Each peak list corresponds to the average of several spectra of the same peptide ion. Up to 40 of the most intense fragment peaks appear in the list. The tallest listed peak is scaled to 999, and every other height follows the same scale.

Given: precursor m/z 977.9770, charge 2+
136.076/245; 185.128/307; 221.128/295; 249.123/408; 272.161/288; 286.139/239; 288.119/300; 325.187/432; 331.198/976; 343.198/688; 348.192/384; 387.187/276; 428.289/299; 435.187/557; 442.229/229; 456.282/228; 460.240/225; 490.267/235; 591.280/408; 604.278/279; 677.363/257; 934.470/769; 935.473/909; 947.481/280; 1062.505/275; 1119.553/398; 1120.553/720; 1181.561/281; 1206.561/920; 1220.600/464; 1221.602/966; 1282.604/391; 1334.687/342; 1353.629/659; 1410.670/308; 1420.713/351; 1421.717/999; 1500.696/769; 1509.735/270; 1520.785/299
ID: FTGEVSLTGQPF(deam)VMEPSK
Conf.: almost certain, 99%
Molecular formula: C88H135N19O29S
Monoisotopic mass: 1953.9394 Da
Bond coverage: 10 of 17
Peak assignments:
331.198	y3
460.240	y4
591.280	y5
935.473	y8
1120.553	y10
1221.602	y11
1334.687	y12
1421.717	y13
1520.785	y14
249.123	b2
435.187	b4
442.229	y4-H2O
221.128	a2
272.161	internal LTG
286.139	internal GEV
288.119	internal TGE
387.187	internal TGEV

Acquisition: The sample was taken from Escherichia coli. Fragmentation by HCD.